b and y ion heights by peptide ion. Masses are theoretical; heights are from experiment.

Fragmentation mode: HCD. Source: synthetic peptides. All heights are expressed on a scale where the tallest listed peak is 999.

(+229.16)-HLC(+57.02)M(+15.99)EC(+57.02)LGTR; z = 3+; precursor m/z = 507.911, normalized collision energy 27
175.119 220 y1
184.118 30 b1^2+
240.660 100 b2^2+
276.167 90 y2
303.655 100 y5^2+
320.676 999 b3^2+
333.188 899 y3
367.229 809 b1
368.176 40 y6^2+
394.193 699 b4^2+
441.694 170 y7^2+
446.272 719 y4
458.715 919 b5^2+
480.313 709 b2
521.709 539 y8^2+
538.730 519 b6^2+
578.251 200 y9^2+
595.272 80 b7^2+
606.303 939 y5
623.783 40 b8^2+
640.344 310 b3
735.345 699 y6
787.379 70 b4
882.381 340 y7
916.422 80 b5
1042.411 80 y8

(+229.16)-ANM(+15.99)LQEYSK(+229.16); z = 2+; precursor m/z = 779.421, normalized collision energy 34
301.207 986 b1
376.276 774 y1
415.250 812 b2
463.308 849 y2
562.286 325 b3
626.371 999 y3
675.370 225 b4
755.414 774 y4
803.428 175 b5
883.472 575 y5
932.471 225 b6
996.556 300 y6
1095.534 87 b7
1182.566 75 b8
1257.635 62 y8

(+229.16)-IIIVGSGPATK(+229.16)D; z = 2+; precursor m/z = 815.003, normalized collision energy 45
343.254 999 b1
456.338 759 b2
491.303 130 y2
569.422 340 b3
592.350 100 y3
663.387 20 y4
668.491 80 b4
725.512 40 b5
760.440 80 y5
812.544 30 b6
817.462 80 y6
869.566 30 b7
904.494 20 y7
961.515 80 y8
1060.584 40 y9
1173.668 10 y10

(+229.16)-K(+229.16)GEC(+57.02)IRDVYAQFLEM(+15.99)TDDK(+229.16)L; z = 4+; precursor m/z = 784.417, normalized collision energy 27
484.252 67 y6^2+
489.360 200 y2
593.659 266 b11^3+
604.387 200 y3
642.682 733 b12^3+
680.376 533 b13^3+
719.414 466 y4
723.391 999 b14^3+
772.402 400 b15^3+
806.085 200 b16^3+
820.461 466 y5
844.427 67 b17^3+
882.770 133 b18^3+
889.985 400 b11^2+
963.519 400 b12^2+
967.497 200 y6
1020.061 333 b13^2+
1084.582 266 b14^2+
1096.539 133 y7

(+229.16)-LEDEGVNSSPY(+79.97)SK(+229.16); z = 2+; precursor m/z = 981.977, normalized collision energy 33
343.254 360 b1
376.276 330 y1
463.308 220 y2
472.297 350 b2
587.324 999 b3
706.337 40 y3
716.366 360 b4
773.388 240 b5
803.390 869 y4
872.456 360 b6
890.422 260 y5
977.454 210 y6
986.499 310 b7
1073.531 190 b8
1091.497 230 y7
1160.563 260 b9
1190.566 40 y8
1247.587 130 y9
1376.630 100 y10
1491.657 60 y11
1500.646 10 b11
1620.699 20 y12

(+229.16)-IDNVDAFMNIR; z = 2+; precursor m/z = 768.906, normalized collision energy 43
175.119 929 y1
288.203 240 y2
343.254 370 b1
402.246 80 y3
458.281 739 b2
533.286 110 y4
572.324 589 b3
671.393 220 b4
680.355 70 y5
751.392 999 y6
786.419 969 b5
857.457 609 b6
866.419 80 y7
965.487 70 y8
1004.525 240 b7
1079.530 230 y9
1194.557 100 y10

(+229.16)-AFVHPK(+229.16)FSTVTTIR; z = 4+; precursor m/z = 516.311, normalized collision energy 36
175.119 280 y1
288.203 30 y2
301.207 90 b1
342.705 140 b4^2+
345.711 10 y6^2+
380.243 120 b6^3+
389.251 50 y3
429.266 40 b7^3+
448.276 490 b2
458.276 40 b8^3+
460.280 20 y10^3+
490.298 220 y4
491.959 20 b9^3+
505.966 20 y11^3+
547.344 889 b3
589.367 180 y5
641.390 150 y9^2+
643.395 20 b7^2+
684.403 210 b4
686.911 40 b8^2+
689.916 999 y10^2+
690.414 829 y6
737.435 20 b9^2+
758.446 40 y11^2+
777.446 160 y7
924.515 130 y8

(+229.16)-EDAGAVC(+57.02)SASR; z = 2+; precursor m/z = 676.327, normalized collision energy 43
175.119 490 y1
262.151 90 y2
333.188 80 y3
359.213 260 b1
420.220 120 y4
474.240 659 b2
545.277 120 b3
580.251 100 y5
602.298 350 b4
673.335 999 b5
679.319 70 y6
750.356 50 y7
772.404 360 b6
807.378 120 y8
878.415 619 y9
932.435 80 b7
993.442 170 y10
1019.467 60 b8
1090.504 20 b9